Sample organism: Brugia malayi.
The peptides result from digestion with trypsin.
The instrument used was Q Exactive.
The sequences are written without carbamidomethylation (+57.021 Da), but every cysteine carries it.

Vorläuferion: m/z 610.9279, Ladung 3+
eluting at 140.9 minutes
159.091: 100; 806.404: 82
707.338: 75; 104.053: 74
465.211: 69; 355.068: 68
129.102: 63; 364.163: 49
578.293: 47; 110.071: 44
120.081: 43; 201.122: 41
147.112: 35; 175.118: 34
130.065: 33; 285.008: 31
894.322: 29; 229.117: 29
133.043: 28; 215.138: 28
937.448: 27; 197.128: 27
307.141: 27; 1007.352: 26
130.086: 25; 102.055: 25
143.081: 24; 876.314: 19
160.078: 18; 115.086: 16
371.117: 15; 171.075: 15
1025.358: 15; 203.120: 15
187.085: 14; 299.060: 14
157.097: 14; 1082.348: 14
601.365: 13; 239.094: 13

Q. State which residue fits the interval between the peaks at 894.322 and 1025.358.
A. gap=131.036; residue=methionine (M); residue mass=131.040

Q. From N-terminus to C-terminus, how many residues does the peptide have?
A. Its length is 16 residues.

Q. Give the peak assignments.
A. y1 147.112 | y2 307.141 | y3 364.163 | y4 465.211 | y5 578.293 | y6 707.338 | y7 806.404 | y8 937.448 | b8 894.322 | b9 1025.358 | y1-H2O 129.102 | y1-NH3 130.086 | b8-H2O 876.314 | b9-H2O 1007.352 | internal IT-H2O 197.128 | internal VE-CO 201.122 | internal IT 215.138 | internal VE 229.117 | imm(E) 102.055 | imm(M) 104.053 | imm(C(cam)) 133.043 | imm(W) 159.091

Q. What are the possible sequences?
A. MTDDGTSWMVEITGCK
Reliability: 99%
Alternatives: none

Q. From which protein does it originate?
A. Major allergen (Q9BJC9), residues 43 to 58; number of other genes with the same peptide: 1.

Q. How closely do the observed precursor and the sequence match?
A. The m/z calculates to 610.9284, so the error is -0.8 ppm.

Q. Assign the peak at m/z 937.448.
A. The peak at m/z 937.448 belongs to y8, i.e. the last 8 residues (MVEITGCK), charge 1+.

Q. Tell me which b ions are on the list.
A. b8 and b9.